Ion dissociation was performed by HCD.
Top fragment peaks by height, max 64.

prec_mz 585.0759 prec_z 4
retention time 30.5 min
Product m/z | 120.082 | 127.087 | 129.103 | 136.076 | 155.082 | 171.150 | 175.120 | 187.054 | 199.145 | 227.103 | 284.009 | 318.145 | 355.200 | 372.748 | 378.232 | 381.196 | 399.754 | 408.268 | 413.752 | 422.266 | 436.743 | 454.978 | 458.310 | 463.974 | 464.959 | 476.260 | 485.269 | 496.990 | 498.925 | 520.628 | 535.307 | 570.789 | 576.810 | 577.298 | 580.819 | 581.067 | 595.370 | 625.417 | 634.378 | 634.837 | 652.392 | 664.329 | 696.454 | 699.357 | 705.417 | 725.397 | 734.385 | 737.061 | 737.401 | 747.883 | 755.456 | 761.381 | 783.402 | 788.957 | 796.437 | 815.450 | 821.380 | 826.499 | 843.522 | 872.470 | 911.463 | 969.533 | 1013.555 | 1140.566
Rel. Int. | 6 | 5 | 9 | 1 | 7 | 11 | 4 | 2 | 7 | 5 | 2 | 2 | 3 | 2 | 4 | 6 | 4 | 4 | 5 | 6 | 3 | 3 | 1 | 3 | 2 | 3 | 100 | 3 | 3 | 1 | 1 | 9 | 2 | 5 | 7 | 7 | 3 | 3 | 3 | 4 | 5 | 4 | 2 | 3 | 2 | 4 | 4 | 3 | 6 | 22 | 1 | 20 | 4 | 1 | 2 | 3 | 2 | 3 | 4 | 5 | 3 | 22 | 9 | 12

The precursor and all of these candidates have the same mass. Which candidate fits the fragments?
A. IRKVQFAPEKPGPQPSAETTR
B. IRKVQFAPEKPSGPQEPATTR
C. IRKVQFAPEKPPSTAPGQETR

Candidate A: IRKVQFAPEKPGPQPSAETTR. b and y ions matched to peaks: 16 for A, 12 for B and 12 for C.

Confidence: firm
Labelled peaks: 120.082 imm. F, 127.087 b2-NH3^2, 175.120 y1, 355.200 internal PEK, 378.232 b6-NH3^2, 381.196 y7^2, 413.752 b7-NH3^2, 422.266 b7^2, 498.925 y14^3, 570.789 y11^2, 577.298 y5, 580.819 parent-NH3^4, 581.067 parent-NH3^4 iso1, 625.417 b5, 634.837 y12^2, 664.329 y6, 699.357 y13^2, 747.883 y14^2, 755.456 b6-NH3, 761.381 y7, 783.402 y15^2, 788.957 b14^2, 826.499 b7-NH3, 843.522 b7, 1140.566 y11